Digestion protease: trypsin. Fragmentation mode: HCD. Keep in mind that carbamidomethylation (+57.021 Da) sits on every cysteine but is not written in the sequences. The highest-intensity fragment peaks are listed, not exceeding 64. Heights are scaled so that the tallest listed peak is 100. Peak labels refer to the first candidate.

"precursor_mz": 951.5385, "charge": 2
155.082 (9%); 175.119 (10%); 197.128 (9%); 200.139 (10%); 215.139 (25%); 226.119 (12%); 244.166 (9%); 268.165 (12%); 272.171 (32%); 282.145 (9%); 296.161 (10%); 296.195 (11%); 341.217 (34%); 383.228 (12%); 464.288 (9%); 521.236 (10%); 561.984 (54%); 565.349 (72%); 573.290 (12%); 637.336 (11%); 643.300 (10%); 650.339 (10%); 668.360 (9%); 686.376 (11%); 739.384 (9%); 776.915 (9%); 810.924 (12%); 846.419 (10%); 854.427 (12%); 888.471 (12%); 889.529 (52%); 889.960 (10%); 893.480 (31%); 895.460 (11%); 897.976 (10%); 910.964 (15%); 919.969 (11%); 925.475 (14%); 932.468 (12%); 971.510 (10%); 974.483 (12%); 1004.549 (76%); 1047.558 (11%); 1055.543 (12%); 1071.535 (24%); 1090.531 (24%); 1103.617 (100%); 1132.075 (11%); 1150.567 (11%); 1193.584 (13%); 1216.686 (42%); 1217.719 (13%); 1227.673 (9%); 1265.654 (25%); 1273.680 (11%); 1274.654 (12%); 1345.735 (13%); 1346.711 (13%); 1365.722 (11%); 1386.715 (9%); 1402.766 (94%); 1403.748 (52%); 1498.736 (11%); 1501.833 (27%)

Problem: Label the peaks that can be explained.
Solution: 1103.62 -> y11, 1402.77 -> y14, 1004.55 -> y10, 565.35 -> y5, 889.53 -> y9, 272.17 -> y2, 1501.83 -> y15, 215.14 -> b2, 1345.74 -> y13, 383.23 -> b4-H2O, 268.17 -> int GPL, 686.38 -> b7, 296.20 -> b3-H2O, 175.12 -> y1, 197.13 -> b2-H2O, 668.36 -> b7-H2O, 155.08 -> int GP

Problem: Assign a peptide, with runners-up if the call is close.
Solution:
1) LTVSVGEIVN[Deamidated]GGPLPPVPR 99%

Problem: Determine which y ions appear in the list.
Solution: y1, y2, y5, y9, y10, y11, y13, y14 and y15.

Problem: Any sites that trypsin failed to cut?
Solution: Zero.